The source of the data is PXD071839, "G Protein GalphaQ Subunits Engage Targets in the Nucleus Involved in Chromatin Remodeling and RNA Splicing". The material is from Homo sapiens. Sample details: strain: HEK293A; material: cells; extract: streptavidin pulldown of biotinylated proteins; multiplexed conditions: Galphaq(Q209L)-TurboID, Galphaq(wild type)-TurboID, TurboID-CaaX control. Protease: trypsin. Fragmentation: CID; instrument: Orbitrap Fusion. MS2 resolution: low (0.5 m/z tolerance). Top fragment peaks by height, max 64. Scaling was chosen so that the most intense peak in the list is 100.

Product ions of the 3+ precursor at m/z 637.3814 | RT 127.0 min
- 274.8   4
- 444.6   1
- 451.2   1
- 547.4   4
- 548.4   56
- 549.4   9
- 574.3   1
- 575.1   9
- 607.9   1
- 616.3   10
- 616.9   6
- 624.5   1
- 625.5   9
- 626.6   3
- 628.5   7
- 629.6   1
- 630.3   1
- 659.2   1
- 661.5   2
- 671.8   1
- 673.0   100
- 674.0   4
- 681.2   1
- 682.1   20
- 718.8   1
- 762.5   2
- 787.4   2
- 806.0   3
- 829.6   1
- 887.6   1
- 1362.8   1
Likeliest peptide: (tmtpro)-QLNQVNFTLPK(tmtpro) 99%
Calculated mass: 1909.1282 Da | Precursor mass error: -3.1 ppm | Matched intensity: 82% | Bond coverage: 4 of 10 | Source protein: Rab11 family-interacting protein 1 (RAB11FIP1, Q6WKZ4) | Precursor neutral mass: 1909.122 Da
Fragment assignments: 274.8: y2^2; 548.4: y2; 549.4: y2 M+1; 575.1: b7^2; 616.3: b8-H2O^2; 625.5: b8^2; 673.0: b9-H2O^2; 682.1: b9^2; 887.6: b5; 1362.8: b9